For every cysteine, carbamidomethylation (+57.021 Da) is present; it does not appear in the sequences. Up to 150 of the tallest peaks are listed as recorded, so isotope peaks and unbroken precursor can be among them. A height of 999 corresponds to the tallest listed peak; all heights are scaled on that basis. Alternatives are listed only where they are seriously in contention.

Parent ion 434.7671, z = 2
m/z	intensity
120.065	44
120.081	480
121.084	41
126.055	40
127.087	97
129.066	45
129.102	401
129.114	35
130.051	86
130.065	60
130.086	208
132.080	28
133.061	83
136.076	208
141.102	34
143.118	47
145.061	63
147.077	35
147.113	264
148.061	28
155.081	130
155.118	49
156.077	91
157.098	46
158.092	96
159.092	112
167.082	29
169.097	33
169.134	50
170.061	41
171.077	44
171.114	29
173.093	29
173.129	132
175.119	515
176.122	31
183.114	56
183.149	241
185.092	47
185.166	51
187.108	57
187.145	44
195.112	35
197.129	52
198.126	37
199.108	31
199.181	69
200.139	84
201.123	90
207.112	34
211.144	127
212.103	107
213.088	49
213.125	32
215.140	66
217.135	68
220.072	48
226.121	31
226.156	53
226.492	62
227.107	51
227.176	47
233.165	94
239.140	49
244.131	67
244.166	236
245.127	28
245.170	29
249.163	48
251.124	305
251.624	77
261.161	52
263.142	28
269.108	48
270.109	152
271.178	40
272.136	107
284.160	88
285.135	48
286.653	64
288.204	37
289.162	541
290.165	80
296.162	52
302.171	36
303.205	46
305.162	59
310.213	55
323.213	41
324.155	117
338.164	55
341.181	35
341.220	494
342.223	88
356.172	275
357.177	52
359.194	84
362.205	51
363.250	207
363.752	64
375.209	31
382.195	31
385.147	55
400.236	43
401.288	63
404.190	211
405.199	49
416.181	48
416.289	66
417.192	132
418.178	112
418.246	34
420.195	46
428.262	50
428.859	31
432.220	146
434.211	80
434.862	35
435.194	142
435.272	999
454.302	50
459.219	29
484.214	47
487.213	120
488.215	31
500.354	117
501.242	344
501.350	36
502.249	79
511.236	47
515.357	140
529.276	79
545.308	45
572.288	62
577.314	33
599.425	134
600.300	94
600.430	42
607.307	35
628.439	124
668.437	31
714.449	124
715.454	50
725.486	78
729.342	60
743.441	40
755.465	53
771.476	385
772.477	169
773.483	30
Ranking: {"PGDVVLLR": "99%"}
Modifications: none | Elemental formula: C39H69N11O11 | Intensity explained: 15% | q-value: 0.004 | Measured neutral mass: 867.520 Da | Order not shown by the fragments: none
Assignments: y1 175.119 | y7 771.476 | y7+i 772.477 | b3 270.109 | y5 599.425 | b2 155.081 | y6 714.449 | y4 500.354 | a2 127.087 | y1-NH3 158.092 | y3 401.288 | y6+i 715.454 | y5+i 600.430 | y2-NH3 271.178 | y2 288.204 | imm(R) 129.114 | y1+i 176.122 | y7+2i 773.483

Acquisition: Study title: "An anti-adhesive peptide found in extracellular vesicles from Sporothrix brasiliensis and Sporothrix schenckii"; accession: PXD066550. Biological source: Sporothrix sp. The protein sample was treated with trypsin for digestion. Setup: Orbitrap Exploris 480, HCD.